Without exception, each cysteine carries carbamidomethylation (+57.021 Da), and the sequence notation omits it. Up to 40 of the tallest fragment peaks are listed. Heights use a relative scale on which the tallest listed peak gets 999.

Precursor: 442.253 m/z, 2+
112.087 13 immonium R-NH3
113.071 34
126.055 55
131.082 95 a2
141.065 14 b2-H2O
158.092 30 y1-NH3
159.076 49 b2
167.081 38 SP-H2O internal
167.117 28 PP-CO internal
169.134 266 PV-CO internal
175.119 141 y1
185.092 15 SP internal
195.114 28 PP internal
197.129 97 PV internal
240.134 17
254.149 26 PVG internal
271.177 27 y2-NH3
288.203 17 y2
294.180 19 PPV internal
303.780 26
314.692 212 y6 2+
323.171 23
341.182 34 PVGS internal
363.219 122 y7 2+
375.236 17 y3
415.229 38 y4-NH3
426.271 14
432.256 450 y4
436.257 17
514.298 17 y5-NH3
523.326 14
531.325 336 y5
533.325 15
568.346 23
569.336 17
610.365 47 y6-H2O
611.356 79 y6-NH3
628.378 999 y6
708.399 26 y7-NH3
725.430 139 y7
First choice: ASPPVGSLR 99%
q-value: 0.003; From protein: Neuroligin (Nlg2, Q6NR70); Position in protein: 212-220; Taxon: Drosophila melanogaster; Cleavage: one end was not made by the enzyme; Order not shown by the fragments: A1-S2

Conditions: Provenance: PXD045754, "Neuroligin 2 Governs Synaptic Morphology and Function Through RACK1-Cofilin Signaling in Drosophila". organism=Drosophila melanogaster. Experimental condition: extract: affinity pull-down. The proteins were cleaved with trypsin. Note that the data were acquired on Q Exactive with HCD fragmentation.